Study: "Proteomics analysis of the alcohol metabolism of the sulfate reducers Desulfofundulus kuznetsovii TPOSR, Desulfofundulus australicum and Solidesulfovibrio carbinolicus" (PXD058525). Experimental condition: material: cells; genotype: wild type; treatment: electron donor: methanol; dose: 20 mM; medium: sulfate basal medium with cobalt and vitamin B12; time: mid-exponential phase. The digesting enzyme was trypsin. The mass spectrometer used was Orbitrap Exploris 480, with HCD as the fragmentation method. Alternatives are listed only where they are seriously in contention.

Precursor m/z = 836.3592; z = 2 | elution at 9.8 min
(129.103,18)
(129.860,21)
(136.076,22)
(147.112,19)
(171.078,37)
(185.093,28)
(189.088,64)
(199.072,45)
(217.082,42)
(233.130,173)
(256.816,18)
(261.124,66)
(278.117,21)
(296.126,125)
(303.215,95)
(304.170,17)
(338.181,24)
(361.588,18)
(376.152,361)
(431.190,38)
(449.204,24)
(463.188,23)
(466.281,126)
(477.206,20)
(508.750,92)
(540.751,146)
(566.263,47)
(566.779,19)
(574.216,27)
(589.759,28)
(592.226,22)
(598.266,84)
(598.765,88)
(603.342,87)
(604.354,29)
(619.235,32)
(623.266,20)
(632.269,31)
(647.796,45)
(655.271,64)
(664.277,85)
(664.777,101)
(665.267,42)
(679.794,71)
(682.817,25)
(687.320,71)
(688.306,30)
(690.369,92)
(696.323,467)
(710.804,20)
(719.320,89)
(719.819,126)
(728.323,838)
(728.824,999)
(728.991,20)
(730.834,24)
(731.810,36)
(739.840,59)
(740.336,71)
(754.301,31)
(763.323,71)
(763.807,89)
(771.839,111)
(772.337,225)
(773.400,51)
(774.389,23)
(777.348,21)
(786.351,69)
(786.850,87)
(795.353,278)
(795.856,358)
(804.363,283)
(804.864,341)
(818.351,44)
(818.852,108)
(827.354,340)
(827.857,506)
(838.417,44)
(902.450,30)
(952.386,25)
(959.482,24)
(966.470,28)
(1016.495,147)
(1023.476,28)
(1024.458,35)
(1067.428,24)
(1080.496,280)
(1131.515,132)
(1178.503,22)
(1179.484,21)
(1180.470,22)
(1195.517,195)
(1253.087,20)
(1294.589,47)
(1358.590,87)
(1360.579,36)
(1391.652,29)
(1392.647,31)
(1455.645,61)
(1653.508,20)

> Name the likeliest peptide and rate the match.
1) ESPYDGGEM[+15.9949]SHYRK 0.99

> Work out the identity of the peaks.
y1 at 147.112, y2 at 303.215, y3 at 466.281, y4 at 603.342, y5 at 690.369, y7 at 966.470, y8 at 1023.476, y9 at 1080.496, y9 2+ at 540.751, y10 at 1195.517, y10 2+ at 598.266, y11 at 1358.590, y11 2+ at 679.794, y12 at 1455.645, y12 2+ at 728.323, y13 2+ at 771.839, b2 at 217.082, b4 at 477.206, b5 at 592.226, y1-H2O at 129.103, y7-CH4SO at 902.450, y9-CH4SO at 1016.495, y9-CH4SO 2+ at 508.750, y10-NH3 at 1178.503, y10-CH4SO 2+ at 566.263, y10-NH3 2+ at 589.759, y11-CH4SO at 1294.589, y11-CH4SO 2+ at 647.796, y12-CH4SO 2+ at 696.323, y12-H2O 2+ at 719.320, y12-NH3 2+ at 719.819, y13-CH4SO 2+ at 739.840, y13-NH3 2+ at 763.323, b2-H2O at 199.072, b3-H2O at 296.126, b5-H2O at 574.216, b13-H2O 2+ at 754.301, a2 at 189.088, a4 at 449.204, parent-CH4SO 2+ at 804.363, parent-H2O 2+ at 827.354, parent-NH3 2+ at 827.857, internal-PYD at 376.152, internal-PYDGGE at 619.235, Imm-Y at 136.076, y10 2+ 13C at 598.765, y12 2+ 13C at 728.824, y13-CH4SO 2+ 13C at 740.336, parent-CH4SO 2+ 13C at 804.864

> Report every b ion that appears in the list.
b2, b4 and b5.

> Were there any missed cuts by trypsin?
Yes; the enzyme missed 1, after R13.

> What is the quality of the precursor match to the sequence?
Error in ppm: +2.6 (calculated m/z 836.3570).